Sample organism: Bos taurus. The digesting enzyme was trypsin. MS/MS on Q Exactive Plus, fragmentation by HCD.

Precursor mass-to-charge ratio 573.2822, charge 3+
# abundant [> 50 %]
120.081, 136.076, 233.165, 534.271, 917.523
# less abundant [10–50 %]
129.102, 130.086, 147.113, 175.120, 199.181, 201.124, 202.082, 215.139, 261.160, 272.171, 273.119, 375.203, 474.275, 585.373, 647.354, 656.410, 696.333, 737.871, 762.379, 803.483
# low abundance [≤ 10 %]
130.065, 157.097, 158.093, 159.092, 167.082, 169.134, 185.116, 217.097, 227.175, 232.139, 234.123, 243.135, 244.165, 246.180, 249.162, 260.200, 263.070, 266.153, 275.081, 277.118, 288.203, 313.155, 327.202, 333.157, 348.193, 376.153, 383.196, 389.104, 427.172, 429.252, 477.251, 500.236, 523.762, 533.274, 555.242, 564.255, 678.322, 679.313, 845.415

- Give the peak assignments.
  147.11 = y1 +K, 260.20 = y2 +I, 477.25 = y4 +GC[Carbamidomethyl], 534.27 = y5 +G, 647.35 = y6 +L, 762.38 = y7 +D, 261.16 = b2 +LF, 348.19 = b3 +S, 533.27 = b5 +NA, 696.33 = b6 +Y, 129.10 = y1-H2O, 130.09 = y1-NH3, 845.42 = y8-CH4SO, 678.32 = b6-H2O, 679.31 = b6-NH3, 233.17 = a2, 202.08 = SN internal, 263.07 = M[Oxidation]D internal, 273.12 = SNA internal, 275.08 = GGC[Carbamidomethyl] internal, 376.15 = LM[Oxidation]D internal, 120.08 = F immonium, 136.08 = Y immonium

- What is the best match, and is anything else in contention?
  LFSNAYLM[Oxidation]DLGGC[Carbamidomethyl]IK (prob. 0.99)

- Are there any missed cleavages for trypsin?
  None present.

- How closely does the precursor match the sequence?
  The calculated m/z comes out at 573.2811, for an error of +1.9 ppm.

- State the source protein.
  Aldehyde dehydrogenase 1A1 (ALDH1A1, P48644), residues 114 to 128.

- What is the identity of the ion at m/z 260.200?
  You are looking at y2 at m/z 260.200, which corresponds to the last 2 residues (IK), charge 1+.